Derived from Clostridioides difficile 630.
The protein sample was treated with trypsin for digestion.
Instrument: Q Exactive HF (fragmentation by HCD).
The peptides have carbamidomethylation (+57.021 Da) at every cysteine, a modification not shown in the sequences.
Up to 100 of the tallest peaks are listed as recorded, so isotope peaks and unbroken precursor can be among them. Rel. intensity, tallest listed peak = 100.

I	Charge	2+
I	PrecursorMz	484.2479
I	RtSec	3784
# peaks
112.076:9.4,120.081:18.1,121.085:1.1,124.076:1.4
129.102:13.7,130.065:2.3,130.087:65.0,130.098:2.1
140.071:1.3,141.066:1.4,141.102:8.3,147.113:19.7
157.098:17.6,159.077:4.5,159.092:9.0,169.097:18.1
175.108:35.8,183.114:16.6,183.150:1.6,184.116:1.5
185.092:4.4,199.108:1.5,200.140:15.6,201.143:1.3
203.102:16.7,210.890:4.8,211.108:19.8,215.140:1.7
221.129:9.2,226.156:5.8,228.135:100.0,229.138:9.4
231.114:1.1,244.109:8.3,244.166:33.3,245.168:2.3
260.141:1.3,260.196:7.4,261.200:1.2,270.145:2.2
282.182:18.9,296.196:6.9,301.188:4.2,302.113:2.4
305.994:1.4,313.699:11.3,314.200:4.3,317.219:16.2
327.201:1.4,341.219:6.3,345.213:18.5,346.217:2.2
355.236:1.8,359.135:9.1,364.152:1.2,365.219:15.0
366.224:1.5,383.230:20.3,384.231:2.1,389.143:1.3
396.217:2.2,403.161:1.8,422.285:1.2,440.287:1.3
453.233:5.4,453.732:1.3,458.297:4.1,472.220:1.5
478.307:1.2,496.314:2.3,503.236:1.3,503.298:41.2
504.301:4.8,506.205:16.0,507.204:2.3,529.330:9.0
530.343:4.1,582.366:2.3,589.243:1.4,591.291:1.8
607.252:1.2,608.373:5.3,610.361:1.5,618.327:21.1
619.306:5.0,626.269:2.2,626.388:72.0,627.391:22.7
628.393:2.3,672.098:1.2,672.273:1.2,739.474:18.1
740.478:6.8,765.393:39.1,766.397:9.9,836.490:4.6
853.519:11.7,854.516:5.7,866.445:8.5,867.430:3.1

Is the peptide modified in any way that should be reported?
No, nothing to report.

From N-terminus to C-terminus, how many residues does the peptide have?
8 amino acid residues.

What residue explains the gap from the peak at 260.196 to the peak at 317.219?
The gap amounts to 57.023; the matching residue is glycine (G) at residue mass 57.021.

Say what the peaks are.
130.09 -> y1-NH3, 503.30 -> y4, 765.39 -> y6, 175.11 -> a2, 618.33 -> y5, 147.11 -> y1, 120.08 -> immonium F, 203.10 -> b2, 317.22 -> y3, 506.21 -> int FDWG, 129.10 -> y1-H2O, 766.40 -> y6 M+1, 359.14 -> int DWG, 159.09 -> immonium W, 866.45 -> y7, 260.20 -> y2, 504.30 -> y4 M+1, 185.09 -> b2-H2O, 507.20 -> int FDWG M+1, 472.22 -> int DWGI, 364.15 -> int TFD, 261.20 -> y2 M+1, 121.09 -> immonium F M+1

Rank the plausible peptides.
* TTFDWGIK (confidence 0.99)
Likely interfering peptide: INLPAITPK (2+), giving 228.14 -> b2, 244.17 -> y2, 341.22 -> b3, 345.21 -> y3, 458.30 -> y4, 626.39 -> y6, 739.47 -> y7, 853.52 -> y8